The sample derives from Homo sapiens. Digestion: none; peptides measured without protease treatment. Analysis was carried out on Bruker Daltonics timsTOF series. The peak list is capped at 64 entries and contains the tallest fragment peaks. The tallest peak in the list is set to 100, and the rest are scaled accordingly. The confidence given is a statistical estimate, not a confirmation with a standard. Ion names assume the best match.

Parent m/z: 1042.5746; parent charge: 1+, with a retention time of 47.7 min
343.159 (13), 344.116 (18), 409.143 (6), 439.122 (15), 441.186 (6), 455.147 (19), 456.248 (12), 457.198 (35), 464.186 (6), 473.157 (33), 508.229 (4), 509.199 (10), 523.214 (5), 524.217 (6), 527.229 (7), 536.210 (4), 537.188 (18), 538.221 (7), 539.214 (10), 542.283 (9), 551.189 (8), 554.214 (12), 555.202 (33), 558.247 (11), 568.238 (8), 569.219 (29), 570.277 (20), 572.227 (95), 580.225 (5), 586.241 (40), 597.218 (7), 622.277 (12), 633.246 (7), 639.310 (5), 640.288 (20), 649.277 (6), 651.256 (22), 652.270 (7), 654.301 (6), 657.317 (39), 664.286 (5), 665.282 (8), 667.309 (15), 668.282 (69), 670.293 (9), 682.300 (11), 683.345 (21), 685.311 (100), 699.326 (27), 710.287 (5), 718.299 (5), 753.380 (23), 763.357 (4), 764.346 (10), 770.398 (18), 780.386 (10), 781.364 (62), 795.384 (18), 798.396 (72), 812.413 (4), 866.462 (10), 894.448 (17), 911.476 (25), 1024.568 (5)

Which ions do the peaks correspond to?
343.159 b3 +VEN, 457.198 b4 +N, 572.227 b5 +D, 685.311 b6 +I, 798.396 b7 +I, 911.476 b8 +I, 554.214 b5-H2O, 555.202 b5-NH3, 668.282 b6-NH3, 780.386 b7-H2O, 781.364 b7-NH3, 894.448 b8-NH3, 657.317 a6, 770.398 a7, 1024.568 p-H2O, 344.116 internal NND, 456.248 internal NDII, 473.157 internal ENND

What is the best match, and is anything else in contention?
VENNDIIIL 99%

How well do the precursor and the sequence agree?
A theoretical m/z of 1042.5779 puts the error at -3.2 ppm.

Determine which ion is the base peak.
m/z 685.311 corresponds to b6, i.e. the first 6 residues (VENNDI), charge 1+.

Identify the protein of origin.
Antiviral innate immune response receptor RIG-I (RIGI, O95786), residues 338 to 346.

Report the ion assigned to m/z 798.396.
Ion b7 is the peak at m/z 798.396: the first 7 residues (VENNDII), charge 1+.